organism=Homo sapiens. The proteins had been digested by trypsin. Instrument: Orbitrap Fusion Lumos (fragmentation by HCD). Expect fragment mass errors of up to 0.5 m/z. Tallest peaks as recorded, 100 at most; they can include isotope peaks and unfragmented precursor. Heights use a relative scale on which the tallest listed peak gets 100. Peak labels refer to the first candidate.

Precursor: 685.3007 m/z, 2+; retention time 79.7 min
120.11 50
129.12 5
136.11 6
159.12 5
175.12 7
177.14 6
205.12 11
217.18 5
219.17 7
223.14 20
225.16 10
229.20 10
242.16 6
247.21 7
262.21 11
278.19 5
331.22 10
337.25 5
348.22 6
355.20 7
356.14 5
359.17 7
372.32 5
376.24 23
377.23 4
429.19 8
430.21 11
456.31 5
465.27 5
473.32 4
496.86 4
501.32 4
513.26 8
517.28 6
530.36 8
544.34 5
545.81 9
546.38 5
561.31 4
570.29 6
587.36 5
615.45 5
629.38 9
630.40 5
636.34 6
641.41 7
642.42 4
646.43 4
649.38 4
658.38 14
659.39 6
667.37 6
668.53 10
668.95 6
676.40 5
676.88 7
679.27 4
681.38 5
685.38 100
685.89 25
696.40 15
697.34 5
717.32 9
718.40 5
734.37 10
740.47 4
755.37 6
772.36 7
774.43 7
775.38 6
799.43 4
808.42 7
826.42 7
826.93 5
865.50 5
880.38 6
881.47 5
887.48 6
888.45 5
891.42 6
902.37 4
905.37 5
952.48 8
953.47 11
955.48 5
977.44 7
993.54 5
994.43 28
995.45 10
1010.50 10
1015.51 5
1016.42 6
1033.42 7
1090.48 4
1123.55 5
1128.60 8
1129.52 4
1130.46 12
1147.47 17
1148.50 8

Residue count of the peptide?
The peptide is 15 residues long.

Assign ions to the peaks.
a2+: 177.14
b2+: 205.12
y2+: 223.14
b3+: 262.21
y4+: 337.25
a4+: 348.22
b4-NH3+: 359.17
b4+: 376.24
b4+ iso1: 377.23
b5-NH3+: 456.31
y5+: 465.27
b5+: 473.32
b6-NH3+: 513.26
b6+: 530.36
y6-H2O+: 561.31
b7-NH3+: 570.29
b7+: 587.36
y7+: 636.34
parent-H2O++: 676.40
b8-NH3+: 717.32
b8-NH3+ iso1: 718.40
b8+: 734.37
y10-NH3+: 880.38
b10+: 905.37
y11-NH3+: 977.44
y11+: 994.43
y11+ iso1: 995.45
b11-H2O+: 1015.51
b11-NH3+: 1016.42
b11+: 1033.42
b12+: 1090.48
b13-NH3+: 1130.46
b13+: 1147.47

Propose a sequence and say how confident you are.
FGGNPGGFGNQGGFG (prob. 99%)

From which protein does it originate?
TAR DNA-binding protein 43 (TARDBP, Q13148), residues 276 to 290.

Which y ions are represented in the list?
y2, y4, y5, y7 and y11.

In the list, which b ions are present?
b2, b3, b4, b5, b6, b7, b8, b10, b11, b12 and b13.

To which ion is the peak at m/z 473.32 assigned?
The peak at m/z 473.32 belongs to b5+, i.e. the first 5 residues (FGGNP), charge 1+.